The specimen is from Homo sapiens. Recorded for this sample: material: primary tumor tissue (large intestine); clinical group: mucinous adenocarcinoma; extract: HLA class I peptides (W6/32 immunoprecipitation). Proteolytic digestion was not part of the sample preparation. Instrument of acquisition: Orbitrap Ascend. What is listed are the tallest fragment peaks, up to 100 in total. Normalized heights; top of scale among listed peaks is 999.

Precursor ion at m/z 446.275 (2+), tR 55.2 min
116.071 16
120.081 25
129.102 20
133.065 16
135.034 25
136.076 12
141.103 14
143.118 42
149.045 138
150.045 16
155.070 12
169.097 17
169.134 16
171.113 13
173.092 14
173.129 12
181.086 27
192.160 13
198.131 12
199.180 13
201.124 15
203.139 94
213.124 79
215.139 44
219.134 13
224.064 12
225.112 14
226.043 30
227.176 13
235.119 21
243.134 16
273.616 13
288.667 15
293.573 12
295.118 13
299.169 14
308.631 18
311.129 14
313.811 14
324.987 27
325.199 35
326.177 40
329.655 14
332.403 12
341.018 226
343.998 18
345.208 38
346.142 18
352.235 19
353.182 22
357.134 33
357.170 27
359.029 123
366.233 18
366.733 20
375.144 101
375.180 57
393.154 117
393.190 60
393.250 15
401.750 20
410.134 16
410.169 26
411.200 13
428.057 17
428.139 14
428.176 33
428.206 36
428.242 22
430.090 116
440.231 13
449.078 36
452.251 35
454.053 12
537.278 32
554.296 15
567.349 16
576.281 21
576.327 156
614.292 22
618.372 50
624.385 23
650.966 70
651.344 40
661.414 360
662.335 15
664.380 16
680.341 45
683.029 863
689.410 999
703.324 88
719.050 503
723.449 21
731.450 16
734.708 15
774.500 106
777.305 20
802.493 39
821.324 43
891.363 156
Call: APRPPGLLA (confidence 95%)
Bonds covered: 5 of 8
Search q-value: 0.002
Species: Homo sapiens
Neutral mass: 890.535 Da
Matched peaks: 203.139: y2, 567.349: y6, 723.449: y7, 169.097: b2, 325.199: b3, 576.327: b6, 288.667: b6²⁺, 689.410: b7, 345.208: b7²⁺, 802.493: b8, 401.750: b8²⁺, 141.103: a2, 661.414: a7, 774.500: a8, 618.372: int PRPPGL